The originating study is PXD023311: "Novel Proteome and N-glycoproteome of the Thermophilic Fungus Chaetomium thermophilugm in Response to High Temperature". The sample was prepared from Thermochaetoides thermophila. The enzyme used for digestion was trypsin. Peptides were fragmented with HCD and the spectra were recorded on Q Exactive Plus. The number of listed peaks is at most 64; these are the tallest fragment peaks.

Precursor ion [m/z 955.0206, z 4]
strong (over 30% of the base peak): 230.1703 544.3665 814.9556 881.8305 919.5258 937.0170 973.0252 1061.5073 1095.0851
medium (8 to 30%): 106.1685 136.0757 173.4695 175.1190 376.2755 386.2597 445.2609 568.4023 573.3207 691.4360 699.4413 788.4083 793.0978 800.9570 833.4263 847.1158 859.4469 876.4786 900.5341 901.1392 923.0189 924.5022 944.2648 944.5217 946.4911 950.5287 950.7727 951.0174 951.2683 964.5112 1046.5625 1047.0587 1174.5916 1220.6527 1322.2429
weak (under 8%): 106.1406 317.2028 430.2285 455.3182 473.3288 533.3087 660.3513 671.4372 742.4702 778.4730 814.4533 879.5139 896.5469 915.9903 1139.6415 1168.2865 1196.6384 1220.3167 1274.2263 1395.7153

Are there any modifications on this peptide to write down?
Yes, record a TMT 6/10/11-plex tag on the N-terminus and a TMT 6/10/11-plex tag on K11.

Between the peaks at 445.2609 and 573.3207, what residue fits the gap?
The interval measures 128.0598 and matches glutamine (Q), residue mass 128.0586.

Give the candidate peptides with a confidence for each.
[+229.1629]-SQQSQASDLPK[+229.1629]PFPPPIQPTPQRPASNFAAR
Reliability: secure
Could also be: none in contention

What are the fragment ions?
1095.0851 y20++
973.0252 y18++
1061.5073 b8
814.9556 b11++
919.5258 y23+++
230.1703 tag ion
881.8305 y22+++
937.0170 b13++
951.0174 prec-NH3++++ 13C
175.1190 y1
951.2683 prec-NH3++++ 13C2
1174.5916 b9
924.5022 y17++
964.5112 y18-NH3++
833.4263 y8
1047.0587 y19++ 13C
788.4083 b5
568.4023 int LPK[+229.1629]
1322.2429 y22++
573.3207 b3
950.7727 prec-NH3++++
445.2609 b2
1046.5625 y19++
699.4413 int PK[+229.1629]PF
859.4469 b6
455.3182 int PK[+229.1629]
660.3513 b4
1395.7153 y13-NH3
317.2028 b1
915.9903 y17-NH3++
1196.6384 y11-H2O
533.3087 int PPPIQ